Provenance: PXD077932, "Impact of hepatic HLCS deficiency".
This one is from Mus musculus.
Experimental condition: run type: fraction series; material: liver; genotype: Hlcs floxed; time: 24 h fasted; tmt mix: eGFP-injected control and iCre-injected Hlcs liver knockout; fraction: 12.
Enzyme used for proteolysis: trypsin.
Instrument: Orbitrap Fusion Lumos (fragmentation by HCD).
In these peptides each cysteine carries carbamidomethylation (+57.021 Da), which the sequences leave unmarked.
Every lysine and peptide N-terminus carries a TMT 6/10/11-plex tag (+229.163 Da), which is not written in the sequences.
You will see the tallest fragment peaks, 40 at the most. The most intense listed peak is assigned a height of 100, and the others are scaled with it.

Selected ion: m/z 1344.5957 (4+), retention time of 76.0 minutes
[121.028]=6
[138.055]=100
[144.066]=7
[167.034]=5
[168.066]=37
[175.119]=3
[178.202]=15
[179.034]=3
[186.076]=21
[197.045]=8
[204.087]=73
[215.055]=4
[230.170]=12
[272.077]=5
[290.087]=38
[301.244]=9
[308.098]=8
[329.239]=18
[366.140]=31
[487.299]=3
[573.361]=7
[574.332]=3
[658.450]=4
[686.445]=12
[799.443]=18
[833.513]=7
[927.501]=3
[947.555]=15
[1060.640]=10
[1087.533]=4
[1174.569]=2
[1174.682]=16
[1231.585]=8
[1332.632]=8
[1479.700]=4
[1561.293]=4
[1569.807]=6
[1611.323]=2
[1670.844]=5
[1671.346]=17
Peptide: no confident match
Neutral mass: 5374.354 Da